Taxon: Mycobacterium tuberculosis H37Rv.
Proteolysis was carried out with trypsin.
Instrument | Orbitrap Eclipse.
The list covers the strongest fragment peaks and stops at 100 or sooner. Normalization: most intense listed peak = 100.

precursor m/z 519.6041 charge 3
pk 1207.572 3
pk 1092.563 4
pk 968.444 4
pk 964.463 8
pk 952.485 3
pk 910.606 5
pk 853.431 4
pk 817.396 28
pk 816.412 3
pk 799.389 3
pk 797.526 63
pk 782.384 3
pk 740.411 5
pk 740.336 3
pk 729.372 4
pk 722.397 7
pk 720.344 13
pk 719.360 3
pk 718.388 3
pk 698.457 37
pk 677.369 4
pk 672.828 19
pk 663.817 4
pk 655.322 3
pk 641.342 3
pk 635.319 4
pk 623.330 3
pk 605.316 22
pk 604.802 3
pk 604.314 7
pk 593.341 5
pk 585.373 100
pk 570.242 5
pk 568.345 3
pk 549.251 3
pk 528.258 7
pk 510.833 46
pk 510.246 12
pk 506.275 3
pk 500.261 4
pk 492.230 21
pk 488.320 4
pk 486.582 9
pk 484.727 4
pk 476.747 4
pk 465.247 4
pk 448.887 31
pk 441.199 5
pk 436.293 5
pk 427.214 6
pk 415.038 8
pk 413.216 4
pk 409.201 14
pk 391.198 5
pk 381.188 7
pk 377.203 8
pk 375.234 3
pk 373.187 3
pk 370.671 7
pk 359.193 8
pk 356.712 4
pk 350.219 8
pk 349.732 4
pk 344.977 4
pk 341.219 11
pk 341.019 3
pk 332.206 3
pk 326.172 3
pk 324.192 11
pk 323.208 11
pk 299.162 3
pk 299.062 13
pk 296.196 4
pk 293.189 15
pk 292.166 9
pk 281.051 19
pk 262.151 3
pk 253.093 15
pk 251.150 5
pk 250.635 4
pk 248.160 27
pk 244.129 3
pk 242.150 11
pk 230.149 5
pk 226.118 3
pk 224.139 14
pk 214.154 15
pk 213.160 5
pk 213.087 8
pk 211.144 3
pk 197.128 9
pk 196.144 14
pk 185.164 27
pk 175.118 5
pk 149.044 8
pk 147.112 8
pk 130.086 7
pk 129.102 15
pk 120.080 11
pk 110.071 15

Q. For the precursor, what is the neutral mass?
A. By the relation M = (m/z − 1.00728) × 3, M is 1555.790 Da.

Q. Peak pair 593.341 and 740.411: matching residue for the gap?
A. The interval measures 147.070 and matches phenylalanine (F), residue mass 147.068.

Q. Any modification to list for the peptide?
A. Yes. Reportable: deamidation on N10.

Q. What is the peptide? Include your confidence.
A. VLHDKFPDLN(deam)ETK
Chance of being right: 0.99

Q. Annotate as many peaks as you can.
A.
m/z 448.887: y11^3+
m/z 817.396: y7
m/z 248.160: y2
m/z 185.164: a2
m/z 605.316: y5
m/z 492.230: y4
m/z 672.828: y11^2+
m/z 110.071: imm. H
m/z 129.102: y1-18
m/z 409.201: y7^2+
m/z 720.344: y6
m/z 120.080: imm. F
m/z 486.582: y12^3+
m/z 377.203: y3
m/z 350.219: b3
m/z 964.463: y8
m/z 147.112: y1
m/z 359.193: y3-18
m/z 528.258: int(HDKF)
m/z 381.188: int(HDK)
m/z 722.397: b6-18
m/z 130.086: y1-17
m/z 213.160: b2
m/z 740.411: b6
m/z 230.149: y2-18
m/z 441.199: int(PDLN(deam))
m/z 391.198: int(DKF)
m/z 593.341: b5
m/z 570.242: int(PDLN(deam)E)
m/z 1092.563: y9
m/z 663.817: y11-18^2+
m/z 476.747: b8^2+
m/z 465.247: b4
m/z 729.372: y12^2+
m/z 799.389: y7-18
m/z 1207.572: y10
m/z 332.206: b3-18
m/z 326.172: int(PDL)
m/z 655.322: b11^2+
m/z 952.485: b8